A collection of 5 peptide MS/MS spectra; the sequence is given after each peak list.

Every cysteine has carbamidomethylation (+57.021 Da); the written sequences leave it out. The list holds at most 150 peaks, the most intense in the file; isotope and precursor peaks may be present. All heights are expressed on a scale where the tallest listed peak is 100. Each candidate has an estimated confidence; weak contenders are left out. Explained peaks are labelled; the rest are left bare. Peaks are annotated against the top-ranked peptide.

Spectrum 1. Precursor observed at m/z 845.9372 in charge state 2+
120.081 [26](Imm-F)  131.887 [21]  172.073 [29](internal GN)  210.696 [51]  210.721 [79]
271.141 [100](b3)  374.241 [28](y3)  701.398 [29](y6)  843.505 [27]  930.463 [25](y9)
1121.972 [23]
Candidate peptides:
1. VGNVFMIGGDPMVVQK (probable, 90%)

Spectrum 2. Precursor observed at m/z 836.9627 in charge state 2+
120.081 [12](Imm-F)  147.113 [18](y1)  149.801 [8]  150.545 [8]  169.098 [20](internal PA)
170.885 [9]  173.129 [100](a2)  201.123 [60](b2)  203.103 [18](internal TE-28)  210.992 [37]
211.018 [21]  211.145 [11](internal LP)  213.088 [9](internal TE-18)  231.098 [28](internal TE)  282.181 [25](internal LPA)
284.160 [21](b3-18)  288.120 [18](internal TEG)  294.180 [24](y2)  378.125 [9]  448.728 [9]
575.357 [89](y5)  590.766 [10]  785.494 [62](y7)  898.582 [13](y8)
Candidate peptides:
1. SLTEGTGELPLPALFK (probable, 90%)

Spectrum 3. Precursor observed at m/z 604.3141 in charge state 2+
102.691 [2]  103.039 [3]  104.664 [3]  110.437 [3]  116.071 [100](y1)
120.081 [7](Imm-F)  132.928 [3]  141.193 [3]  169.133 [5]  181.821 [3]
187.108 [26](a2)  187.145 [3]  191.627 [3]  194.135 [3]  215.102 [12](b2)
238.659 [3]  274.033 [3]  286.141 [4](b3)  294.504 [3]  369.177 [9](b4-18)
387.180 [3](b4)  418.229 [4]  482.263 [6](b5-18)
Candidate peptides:
1. DVATLFGSSTIP (probable, 90%)

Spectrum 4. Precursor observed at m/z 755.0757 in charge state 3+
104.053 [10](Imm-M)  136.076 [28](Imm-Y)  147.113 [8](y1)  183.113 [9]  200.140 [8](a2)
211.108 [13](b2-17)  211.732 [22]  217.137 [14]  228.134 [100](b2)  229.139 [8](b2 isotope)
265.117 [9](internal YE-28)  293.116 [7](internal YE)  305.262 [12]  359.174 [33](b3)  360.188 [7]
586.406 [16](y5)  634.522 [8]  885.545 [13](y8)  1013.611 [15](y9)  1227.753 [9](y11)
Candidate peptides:
1. INMIYEGTNTIQALDLLGRK (probable, 90%)

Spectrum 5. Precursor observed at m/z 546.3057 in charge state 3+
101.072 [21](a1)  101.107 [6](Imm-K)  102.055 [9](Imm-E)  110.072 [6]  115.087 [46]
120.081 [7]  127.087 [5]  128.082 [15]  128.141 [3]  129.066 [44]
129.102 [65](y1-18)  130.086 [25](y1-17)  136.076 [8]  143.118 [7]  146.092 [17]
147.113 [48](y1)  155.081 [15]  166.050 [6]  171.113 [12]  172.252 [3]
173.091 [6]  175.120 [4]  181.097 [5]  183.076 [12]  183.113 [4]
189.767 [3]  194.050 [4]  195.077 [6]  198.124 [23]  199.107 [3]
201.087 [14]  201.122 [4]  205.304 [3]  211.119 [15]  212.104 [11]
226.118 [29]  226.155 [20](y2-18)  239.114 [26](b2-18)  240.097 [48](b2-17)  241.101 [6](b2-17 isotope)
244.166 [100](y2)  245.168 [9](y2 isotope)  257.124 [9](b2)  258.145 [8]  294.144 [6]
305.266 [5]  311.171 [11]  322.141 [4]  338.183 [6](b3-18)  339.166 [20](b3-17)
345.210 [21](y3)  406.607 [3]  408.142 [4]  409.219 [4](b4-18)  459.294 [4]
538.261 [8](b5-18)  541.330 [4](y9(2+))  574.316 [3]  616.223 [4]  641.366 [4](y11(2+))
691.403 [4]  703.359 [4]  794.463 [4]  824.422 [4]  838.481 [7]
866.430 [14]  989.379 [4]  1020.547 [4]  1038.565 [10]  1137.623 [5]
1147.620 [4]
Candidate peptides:
1. QQVAEPLRQEITPK (probable, 90%)

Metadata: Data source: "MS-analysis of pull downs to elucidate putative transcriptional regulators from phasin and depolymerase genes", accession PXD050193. Source organism: Cupriavidus necator H16. Promoter pull-down assays with crude protein extracts of a Ralstonia eutropha (Cupriavidus necator) H16-derived PHA copolymer-producing strain were used to find putative transcriptional regulators of the phasin gene phaP1 and the depolymerase genes phaZ3 and phaZ5. Extracts came from the growth phase (24 h, basal PHA) and the PHA-accumulation phase (72 h) on canola oil. Digestion was done with trypsin. Spectra were acquired on Q Exactive HF. The peak lists were processed by MaxQuant, which moves fragments of known charge to their 1+ m/z.